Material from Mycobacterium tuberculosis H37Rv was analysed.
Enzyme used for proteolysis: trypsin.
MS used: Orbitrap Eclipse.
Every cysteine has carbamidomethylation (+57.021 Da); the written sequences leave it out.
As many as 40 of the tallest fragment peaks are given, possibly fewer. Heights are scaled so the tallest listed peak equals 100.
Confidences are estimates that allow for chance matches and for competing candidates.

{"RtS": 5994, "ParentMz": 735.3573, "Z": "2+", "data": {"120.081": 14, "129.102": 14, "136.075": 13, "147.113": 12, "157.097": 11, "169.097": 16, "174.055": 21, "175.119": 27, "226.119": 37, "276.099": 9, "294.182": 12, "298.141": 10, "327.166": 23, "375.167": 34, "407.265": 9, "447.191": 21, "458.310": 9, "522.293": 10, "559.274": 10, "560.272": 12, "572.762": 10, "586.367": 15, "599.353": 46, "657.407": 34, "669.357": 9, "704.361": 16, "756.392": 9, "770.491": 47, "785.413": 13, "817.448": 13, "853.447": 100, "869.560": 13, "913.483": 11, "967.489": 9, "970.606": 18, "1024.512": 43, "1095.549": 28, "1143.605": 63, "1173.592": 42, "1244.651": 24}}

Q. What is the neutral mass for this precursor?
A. 1468.700 Da, the result of (m/z minus 1.00728) times 2.

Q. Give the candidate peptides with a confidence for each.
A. VGW(+31.99)AGNPSFDLFK - very likely

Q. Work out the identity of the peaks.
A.
ion	m/z
imm(F)	120.081
a2	129.102
y1	147.113
b2	157.097
y2	294.182
b3	375.167
y3	407.265
int(PSFD)	447.191
y4	522.293
int(PSFDL)	560.272
y5	669.357
y6	756.392
y7	853.447
y8	967.489
y9	1024.512
y10	1095.549

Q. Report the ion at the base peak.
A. m/z 853.447 = y7; the last 7 residues (PSFDLFK), charge 1+.